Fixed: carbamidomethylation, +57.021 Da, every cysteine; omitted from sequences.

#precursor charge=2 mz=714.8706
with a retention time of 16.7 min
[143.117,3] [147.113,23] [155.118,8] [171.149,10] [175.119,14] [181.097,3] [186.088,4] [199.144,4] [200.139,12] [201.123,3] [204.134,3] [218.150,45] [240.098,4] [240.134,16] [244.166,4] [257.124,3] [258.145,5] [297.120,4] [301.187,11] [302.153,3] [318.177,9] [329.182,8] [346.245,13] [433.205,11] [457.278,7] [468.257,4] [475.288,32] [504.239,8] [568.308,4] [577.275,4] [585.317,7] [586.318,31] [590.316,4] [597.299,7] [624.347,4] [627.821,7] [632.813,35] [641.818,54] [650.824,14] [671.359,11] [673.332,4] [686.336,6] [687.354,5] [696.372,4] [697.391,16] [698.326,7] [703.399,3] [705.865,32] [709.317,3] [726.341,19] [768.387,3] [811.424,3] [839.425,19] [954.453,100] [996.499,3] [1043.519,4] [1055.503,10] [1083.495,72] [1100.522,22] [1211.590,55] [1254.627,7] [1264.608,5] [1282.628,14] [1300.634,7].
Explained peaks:
mz,ion
147.11,y1
218.15,y2
346.25,y3
475.29,y4
590.32,y5
703.40,y6
468.26,b4
597.30,b5
726.34,b6
839.43,b7
954.45,b8
1083.50,b9
1211.59,b10
1282.63,b11
641.82,b11++
200.14,y2-H2O
201.12,y2-NH3
457.28,y4-H2O
709.32,b6-NH3
1264.61,b11-H2O
632.81,b11-H2O++
1055.50,a9
1254.63,a11
705.87,precursor-H2O++
240.13,internal-EK-H2O
258.15,internal-EK
329.18,internal-EKA
Rank 1: (pyro)-QLSREELDEKAK, 99%
Modifications: cyclisation to pyroglutamate on the N-terminus | Formula: C60H101N17O23 | Precursor mass error: +0.7 ppm | Explained intensity: 69% | Backbone bonds with an ion: 8 of 11 | Precursor neutral mass: 1427.727 Da | Order not shown by the fragments: Q1-R4

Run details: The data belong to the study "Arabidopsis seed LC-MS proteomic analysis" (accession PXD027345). Derived from Arabidopsis thaliana. Recorded for this sample: strain: Columbia-0; material: germinating seeds; genotype: wild type; extract: total protein, chloroform/methanol precipitation, tryptic digest. Protein cleavage by trypsin. The fragmentation method was HCD, and the measurements were made on Q Exactive HF.